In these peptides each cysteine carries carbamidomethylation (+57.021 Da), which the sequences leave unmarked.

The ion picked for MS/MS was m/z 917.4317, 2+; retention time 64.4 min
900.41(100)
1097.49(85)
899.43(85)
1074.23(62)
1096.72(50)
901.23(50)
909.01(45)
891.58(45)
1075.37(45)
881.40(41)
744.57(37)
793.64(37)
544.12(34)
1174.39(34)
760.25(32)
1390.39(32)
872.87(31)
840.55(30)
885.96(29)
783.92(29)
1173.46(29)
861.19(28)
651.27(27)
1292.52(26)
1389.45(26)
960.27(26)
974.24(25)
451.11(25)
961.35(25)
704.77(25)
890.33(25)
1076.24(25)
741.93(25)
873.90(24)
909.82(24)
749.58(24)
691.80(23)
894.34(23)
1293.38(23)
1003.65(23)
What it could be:
1. SPLFSEVNSDDVSYFK 99%
Formula: C83H120N18O29
Precursor error: +1.1 ppm
Cleavages seen: 6 of 15
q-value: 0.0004
Order not fixed by the main ion series: S1-F4, S5-E6, D10-V12, S13-K16
Fragment assignments: 544.12 (y4); 760.25 (b7); 960.27 (y8); 961.35 (b9); 1074.23 (y9); 1075.37 (y9 isotope); 1173.46 (y10); 1174.39 (b11-17); 1389.45 (y12)

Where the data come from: The protein sample was treated with trypsin for digestion. Spectra were acquired by CID fragmentation. MS2 resolution: low (0.5 m/z tolerance).